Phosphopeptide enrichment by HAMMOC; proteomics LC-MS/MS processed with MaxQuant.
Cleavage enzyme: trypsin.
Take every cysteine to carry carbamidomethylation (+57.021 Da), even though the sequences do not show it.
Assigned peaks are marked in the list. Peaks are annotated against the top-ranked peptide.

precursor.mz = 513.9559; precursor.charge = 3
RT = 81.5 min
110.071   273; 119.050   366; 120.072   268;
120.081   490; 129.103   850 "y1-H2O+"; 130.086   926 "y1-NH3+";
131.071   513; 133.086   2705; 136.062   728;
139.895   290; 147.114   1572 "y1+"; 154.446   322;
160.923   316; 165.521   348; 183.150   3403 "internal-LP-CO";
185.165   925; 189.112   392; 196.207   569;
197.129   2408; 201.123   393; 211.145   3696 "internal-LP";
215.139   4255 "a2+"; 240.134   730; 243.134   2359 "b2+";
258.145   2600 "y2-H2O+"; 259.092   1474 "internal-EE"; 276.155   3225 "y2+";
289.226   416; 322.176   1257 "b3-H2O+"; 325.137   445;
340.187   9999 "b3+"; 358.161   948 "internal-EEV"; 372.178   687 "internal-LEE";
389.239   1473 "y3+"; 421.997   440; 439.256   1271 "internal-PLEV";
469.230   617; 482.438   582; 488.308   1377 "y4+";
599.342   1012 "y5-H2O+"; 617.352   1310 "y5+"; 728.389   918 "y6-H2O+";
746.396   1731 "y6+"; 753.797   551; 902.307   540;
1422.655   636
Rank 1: ELPLEVLEEVLEK (high, 99%)
PTMs: none
Chemical formula: C70H118N14O24
Intensity explained: 74%
Backbone bonds with an ion: 8 of 12